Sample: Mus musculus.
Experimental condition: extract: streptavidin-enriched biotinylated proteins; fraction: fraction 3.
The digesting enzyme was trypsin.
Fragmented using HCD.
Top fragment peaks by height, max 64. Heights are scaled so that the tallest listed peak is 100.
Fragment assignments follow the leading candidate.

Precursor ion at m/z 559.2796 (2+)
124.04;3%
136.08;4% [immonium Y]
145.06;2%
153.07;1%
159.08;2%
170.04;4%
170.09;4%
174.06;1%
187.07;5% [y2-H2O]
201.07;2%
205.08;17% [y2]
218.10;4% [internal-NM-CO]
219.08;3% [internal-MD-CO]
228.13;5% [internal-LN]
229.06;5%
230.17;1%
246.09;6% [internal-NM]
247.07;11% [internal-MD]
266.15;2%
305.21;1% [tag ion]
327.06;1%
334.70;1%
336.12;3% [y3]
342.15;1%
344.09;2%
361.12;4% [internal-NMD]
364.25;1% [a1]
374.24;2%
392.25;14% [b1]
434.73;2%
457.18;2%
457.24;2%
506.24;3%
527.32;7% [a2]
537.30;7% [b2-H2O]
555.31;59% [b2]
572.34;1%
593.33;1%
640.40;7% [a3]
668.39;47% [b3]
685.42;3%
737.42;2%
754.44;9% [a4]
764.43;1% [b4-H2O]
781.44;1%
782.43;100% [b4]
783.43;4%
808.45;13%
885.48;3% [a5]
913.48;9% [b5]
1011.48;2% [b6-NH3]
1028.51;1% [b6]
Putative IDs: {"[TMTpro]-SYLNMDA": "99%"}
Modified residues: a TMTpro tag on the N-terminus | Chemical formula: C42[13C]7H77N9[15N]2O16S | Monoisotopic mass: 1116.5446 Da | Precursor error: +0.0 ppm | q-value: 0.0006 | Neutral mass: 1116.545 Da | Cleavage: one end was not made by the enzyme